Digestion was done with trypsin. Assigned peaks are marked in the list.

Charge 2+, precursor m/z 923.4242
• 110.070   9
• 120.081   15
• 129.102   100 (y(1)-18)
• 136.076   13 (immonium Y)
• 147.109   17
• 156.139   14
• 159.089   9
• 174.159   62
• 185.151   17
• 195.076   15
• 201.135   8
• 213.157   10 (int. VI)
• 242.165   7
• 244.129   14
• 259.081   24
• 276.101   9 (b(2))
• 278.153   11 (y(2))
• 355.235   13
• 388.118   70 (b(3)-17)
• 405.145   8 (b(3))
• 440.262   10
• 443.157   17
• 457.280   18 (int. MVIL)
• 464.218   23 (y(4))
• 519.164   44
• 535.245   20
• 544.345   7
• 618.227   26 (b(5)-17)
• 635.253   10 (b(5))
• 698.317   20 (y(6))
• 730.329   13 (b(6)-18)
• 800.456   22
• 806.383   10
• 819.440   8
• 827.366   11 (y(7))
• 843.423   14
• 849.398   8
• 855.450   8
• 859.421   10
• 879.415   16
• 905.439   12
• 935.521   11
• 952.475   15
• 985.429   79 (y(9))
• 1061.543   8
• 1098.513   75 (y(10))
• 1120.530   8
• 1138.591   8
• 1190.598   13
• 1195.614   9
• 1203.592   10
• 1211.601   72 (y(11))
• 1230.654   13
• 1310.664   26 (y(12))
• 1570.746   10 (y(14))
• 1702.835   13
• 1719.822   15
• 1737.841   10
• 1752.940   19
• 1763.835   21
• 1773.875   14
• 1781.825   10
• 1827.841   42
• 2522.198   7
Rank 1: QM(+15.99)EMVILGTEYAGEMK
Assignment confidence: confident, 99%
Modified residues: oxidation on M2
Chemical formula: C78H128N18O27S3
Precursor error: -1.1 ppm
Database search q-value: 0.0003
Precursor neutral mass: 1844.834 Da
Order not shown by the fragments: Q1-M2, G8-T9, Y11-A12, G13-E14, M15-K16